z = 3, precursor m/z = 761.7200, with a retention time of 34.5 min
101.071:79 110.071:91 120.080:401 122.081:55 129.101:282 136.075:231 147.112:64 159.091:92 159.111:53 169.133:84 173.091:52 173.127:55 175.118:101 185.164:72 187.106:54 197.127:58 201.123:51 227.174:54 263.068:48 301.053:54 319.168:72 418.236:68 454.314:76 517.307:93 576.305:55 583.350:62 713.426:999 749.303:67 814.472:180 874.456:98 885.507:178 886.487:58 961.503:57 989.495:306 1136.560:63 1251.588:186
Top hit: RILAESGFDFDM(+15.99)ATPVVVSGR, 99%
Modified residues: oxidation on M12
Formula: C100H159N27O32S
Calculated monoisotopic mass: 2282.1365 Da
Cleavages seen: 13 of 20
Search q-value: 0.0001
Protein match: Chemotaxis phosphatase CheX-like domain-containing protein (VC_0377, Q9KUY1)
Protein positions: 102-122
Species: Vibrio cholerae
Measured neutral mass: 2282.138 Da
Peak annotations: y1 +R = 175.118; y3 +SG = 319.168; y4 +V = 418.236; y5 +V = 517.307; y7 +PV = 713.426; y8 +T = 814.472; y9 +A = 885.507; b4 = 454.314; b5 +E = 583.350; b8 +SGF = 874.456; b9 +D = 989.495; b10 +F = 1136.560; b11 +D = 1251.588; a9 = 961.503; int(VS-CO) = 159.111; int(PV-CO) = 169.133; int(AT) = 173.091; int(VS) = 187.106; int(PV) = 197.127; int(IL) = 227.174; int(DM(+15.99)) = 263.068; Imm-F = 120.080

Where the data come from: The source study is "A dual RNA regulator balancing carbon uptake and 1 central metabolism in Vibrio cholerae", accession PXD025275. Organism: Vibrio cholerae O1 biovar El Tor str. N16961. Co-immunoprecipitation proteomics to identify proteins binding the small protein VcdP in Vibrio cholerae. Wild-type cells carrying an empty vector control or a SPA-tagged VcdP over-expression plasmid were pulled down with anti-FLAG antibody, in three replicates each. Sample details: material: cell lysate immunoprecipitate; genotype: wild type with SPA-tagged vcdP over-expression plasmid; treatment: anti-FLAG pull-down; medium: LB; time: mid-log phase. Enzyme used for proteolysis: trypsin. The instrument was Q Exactive Plus, and the fragmentation method was HCD.